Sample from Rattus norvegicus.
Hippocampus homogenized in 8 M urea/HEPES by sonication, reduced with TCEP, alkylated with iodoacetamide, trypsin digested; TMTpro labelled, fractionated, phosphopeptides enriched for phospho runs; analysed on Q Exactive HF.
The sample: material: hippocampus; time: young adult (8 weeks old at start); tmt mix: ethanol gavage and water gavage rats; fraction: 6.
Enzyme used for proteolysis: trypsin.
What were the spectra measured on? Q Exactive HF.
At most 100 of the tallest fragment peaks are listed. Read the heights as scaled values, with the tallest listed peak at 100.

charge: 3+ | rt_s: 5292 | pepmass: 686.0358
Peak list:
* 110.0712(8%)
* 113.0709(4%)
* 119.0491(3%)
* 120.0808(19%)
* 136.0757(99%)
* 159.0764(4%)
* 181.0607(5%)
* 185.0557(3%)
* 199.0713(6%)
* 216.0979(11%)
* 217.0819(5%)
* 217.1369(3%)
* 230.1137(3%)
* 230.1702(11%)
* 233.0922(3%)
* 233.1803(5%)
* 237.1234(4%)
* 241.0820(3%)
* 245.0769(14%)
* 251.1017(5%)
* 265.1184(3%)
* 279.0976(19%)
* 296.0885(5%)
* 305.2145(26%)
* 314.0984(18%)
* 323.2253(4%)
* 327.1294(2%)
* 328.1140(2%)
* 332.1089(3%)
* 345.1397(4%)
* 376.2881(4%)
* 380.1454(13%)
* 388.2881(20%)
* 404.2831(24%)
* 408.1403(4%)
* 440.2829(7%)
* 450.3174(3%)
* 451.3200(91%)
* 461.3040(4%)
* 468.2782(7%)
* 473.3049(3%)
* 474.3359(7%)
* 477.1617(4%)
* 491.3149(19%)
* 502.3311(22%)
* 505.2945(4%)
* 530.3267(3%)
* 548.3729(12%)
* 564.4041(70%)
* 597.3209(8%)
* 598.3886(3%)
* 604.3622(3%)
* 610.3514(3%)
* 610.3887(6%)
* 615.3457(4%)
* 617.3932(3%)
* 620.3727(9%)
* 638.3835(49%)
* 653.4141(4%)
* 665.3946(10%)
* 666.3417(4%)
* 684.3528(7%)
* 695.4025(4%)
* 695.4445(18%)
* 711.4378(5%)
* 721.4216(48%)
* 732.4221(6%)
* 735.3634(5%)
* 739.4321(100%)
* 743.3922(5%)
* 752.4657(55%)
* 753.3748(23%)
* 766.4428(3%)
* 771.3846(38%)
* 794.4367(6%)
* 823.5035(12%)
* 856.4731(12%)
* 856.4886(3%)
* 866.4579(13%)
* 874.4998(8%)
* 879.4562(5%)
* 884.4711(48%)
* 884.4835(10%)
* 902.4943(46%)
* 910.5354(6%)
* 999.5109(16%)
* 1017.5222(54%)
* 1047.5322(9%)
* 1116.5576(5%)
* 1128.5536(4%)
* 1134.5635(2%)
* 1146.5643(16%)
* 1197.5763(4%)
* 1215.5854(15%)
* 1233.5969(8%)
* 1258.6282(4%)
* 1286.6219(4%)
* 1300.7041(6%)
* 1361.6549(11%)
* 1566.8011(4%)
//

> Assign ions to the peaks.
y1 (451.32), y2 (564.40), y3 (695.44), y4 (752.47), y5 (823.50), y6 (910.54), b1 (404.28), b2 (491.31), b3 (638.38), b4 (739.43), b5 (902.49), b6 (1017.52), b7 (1146.56), b8 (1233.60), b10 (1361.65), b2-H2O (473.30), b3-H2O (620.37), b4-H2O (721.42), b5-H2O (884.48), b6-H2O (999.51), b7-H2O (1128.55), b8-H2O (1215.59), b9-H2O (1286.62), a1 (376.29), a3 (610.39), a4 (711.44), a5 (874.50), internal SA (159.08), internal ES-H2O (199.07), internal SAG (216.10), internal ES (217.08), internal TY-CO (237.12), internal DE (245.08), internal YD-CO (251.10), internal TY (265.12), internal YD (279.10), internal DES-H2O (314.10), internal DES (332.11), internal ESAG (345.14), internal TYD (380.15), internal YDE (408.14), imm(F) (120.08), imm(Y) (136.08), cleaved tag (305.21)

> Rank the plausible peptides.
[TMTpro]-VSFTYDESAGMLK[TMTpro] 99%

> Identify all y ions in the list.
y1, y2, y3, y4, y5 and y6.

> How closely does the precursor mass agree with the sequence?
That is an error of +0.6 ppm, since the calculated m/z is 686.0354.

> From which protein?
Teneurin transmembrane protein 4 (Tenm4, A0ABK0LJN5), residues 2125 to 2137.

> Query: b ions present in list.
b1, b2, b3, b4, b5, b6, b7, b8 and b10.